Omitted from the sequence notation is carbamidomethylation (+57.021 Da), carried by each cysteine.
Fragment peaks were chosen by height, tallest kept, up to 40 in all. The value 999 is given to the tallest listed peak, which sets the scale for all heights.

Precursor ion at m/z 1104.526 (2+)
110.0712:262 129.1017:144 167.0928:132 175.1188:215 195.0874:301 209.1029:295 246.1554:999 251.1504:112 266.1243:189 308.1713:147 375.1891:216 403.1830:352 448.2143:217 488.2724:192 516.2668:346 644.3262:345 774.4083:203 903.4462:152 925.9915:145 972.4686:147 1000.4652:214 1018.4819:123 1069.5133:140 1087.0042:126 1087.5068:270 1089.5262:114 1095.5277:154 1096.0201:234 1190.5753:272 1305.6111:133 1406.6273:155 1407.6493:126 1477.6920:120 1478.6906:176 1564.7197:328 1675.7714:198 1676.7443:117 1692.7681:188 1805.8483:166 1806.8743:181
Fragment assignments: immonium H = 110.0712 | int. HG-28 = 167.0928 | y1 = 175.1188 | int. HG = 195.0874 | b2 = 209.1029 | y2 = 246.1554 | int. HL = 251.1504 | b3 = 266.1243 | int. GHL = 308.1713 | a4 = 375.1891 | b4 = 403.1830 | y4 = 448.2143 | a5 = 488.2724 | b5 = 516.2668 | b6 = 644.3262 | y7 = 774.4083 | b9 = 903.4462 | y18^2+ = 1000.4652 | y9 = 1089.5262 | precursor-18^2+ = 1095.5277 | precursor-17^2+ = 1096.0201 | y10 = 1190.5753 | y13 = 1477.6920 | y13 M+1 = 1478.6906 | y14 = 1564.7197 | y15-17 = 1675.7714 | y15 = 1692.7681 | y16 = 1805.8483
Assignment: AHGHLQSATDTWENLVSDAR 0.99
Mods: none
Backbone bonds with an ion: 13 of 19
Protein's organism: Homo sapiens
Precursor neutral mass: 2207.037 Da
Residues whose order the peaks leave open: A1-H2, A8-T9, W12-E13, N14-V16, S17-D18

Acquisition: Species sampled: Homo sapiens. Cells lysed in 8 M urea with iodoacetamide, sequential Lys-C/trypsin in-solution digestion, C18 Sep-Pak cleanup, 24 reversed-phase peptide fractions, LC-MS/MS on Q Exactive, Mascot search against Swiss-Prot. Sample conditions: run type: fraction series; strain: MHCC97H; material: cells; health: hepatocellular carcinoma; method: Q Exactive, data-dependent LC-MS/MS. The spectra were recorded with HCD fragmentation.